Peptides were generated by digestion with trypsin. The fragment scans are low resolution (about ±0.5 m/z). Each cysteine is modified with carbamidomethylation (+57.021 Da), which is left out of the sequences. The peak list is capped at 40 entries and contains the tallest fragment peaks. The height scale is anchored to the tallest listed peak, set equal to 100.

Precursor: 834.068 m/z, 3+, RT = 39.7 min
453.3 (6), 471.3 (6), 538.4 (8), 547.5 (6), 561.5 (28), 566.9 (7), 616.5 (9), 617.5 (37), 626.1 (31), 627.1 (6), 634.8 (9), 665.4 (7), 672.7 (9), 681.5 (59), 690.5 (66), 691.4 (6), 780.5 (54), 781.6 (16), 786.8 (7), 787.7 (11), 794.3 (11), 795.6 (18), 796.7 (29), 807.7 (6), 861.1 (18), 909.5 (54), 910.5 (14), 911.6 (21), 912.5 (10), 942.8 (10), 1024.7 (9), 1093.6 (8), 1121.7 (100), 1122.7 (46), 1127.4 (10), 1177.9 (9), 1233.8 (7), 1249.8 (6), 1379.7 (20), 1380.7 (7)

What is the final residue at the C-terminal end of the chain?
K = lysine.

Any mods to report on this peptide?
Nope.

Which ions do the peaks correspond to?
* 471.3 = y4-H2O
* 538.4 = b10-H2O++
* 547.5 = b10++
* 561.5 = y9++
* 566.9 = b11-H2O++
* 617.5 = y5
* 665.4 = b6
* 681.5 = b13-H2O++
* 690.5 = b13++
* 780.5 = y6 or b7
* 787.7 = y14-H2O++
* 795.6 = b15++
* 796.7 = y14++
* 861.1 = y15++ or b16++
* 909.5 = b8
* 910.5 = b8 isotope
* 911.6 = y7
* 912.5 = y7 isotope
* 942.8 = b17++
* 1024.7 = y8
* 1093.6 = b10
* 1121.7 = y9
* 1122.7 = y9 isotope
* 1127.4 = b20++
* 1177.9 = b21++
* 1249.8 = y10
* 1379.7 = b13
* 1380.7 = b13 isotope

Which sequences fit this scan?
RGHNEADEPSGTQPLMYQQITK
Assignment confidence: very strong, 99%

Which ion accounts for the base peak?
The m/z 1121.7 peak is y9, meaning the last 9 residues (PLMYQQITK), charge 1+.

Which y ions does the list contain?
y5, y7, y8, y9, y10 and y14.